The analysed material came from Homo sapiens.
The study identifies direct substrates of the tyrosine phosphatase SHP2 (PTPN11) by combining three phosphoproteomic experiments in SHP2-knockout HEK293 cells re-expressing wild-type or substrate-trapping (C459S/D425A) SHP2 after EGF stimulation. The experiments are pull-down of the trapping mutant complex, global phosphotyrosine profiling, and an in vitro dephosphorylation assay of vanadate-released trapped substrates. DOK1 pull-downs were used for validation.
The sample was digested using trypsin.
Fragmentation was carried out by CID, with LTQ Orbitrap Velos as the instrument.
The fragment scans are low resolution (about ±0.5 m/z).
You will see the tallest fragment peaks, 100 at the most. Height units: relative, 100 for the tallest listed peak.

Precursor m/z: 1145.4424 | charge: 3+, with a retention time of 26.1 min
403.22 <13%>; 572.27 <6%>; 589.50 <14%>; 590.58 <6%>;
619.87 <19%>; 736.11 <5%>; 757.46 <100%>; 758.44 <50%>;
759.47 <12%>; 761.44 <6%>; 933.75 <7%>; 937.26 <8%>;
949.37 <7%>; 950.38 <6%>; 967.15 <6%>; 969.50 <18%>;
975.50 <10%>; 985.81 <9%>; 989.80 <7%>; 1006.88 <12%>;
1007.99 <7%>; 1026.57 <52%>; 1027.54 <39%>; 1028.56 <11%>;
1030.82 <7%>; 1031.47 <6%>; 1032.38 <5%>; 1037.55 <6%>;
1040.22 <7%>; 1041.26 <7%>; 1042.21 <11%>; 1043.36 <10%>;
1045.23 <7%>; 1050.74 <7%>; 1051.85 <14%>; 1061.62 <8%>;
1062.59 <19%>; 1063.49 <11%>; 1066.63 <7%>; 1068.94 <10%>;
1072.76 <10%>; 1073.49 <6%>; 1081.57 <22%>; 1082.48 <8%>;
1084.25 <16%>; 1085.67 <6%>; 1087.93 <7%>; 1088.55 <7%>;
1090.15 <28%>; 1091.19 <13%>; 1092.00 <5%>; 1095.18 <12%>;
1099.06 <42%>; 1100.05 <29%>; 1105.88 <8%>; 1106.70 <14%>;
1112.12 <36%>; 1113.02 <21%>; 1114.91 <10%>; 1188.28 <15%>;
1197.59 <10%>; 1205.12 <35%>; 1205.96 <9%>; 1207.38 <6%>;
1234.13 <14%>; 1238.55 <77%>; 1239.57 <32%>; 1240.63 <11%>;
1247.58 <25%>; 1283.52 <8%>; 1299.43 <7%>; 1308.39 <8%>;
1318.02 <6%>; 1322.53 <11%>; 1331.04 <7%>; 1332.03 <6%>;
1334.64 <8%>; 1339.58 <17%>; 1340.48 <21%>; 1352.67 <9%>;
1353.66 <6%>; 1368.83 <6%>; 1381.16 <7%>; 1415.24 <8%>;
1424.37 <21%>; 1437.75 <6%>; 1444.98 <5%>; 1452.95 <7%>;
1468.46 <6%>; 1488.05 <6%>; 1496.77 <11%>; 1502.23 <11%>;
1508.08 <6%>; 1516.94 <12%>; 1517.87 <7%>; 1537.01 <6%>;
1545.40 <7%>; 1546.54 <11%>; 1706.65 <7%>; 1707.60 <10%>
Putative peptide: GQPGPNHEEDADSY[Phospho]ENM[Oxidation]DNPDGPDPAWGGGGR
Certainty: 80%
Other contenders: GQPGPNHEEDADS[Phospho]YENM[Oxidation]DNPDGPDPAWGGGGR - 10%
Species: Homo sapiens
Measured neutral mass: 3433.305 Da
Peak identities for the first candidate:
757.46,y8
1238.55,y13
1026.57,y11
758.44,y8 13C
1099.06,b19 2+
1027.54,y11 13C
1205.12,b21 2+
1239.57,y13 13C
1090.15,b19-H2O 2+
1247.58,b12
619.87,y13 2+
969.50,y10
1339.58,b24 2+
589.50,y6
1051.85,y29 3+
403.22,y5
1516.94,b27 2+
1042.21,b18 2+ or y19-H2O 2+
975.50,b17-H2O 2+
1352.67,y14
1061.62,b10
1706.65,b15
590.58,y6 13C
1353.66,y14 13C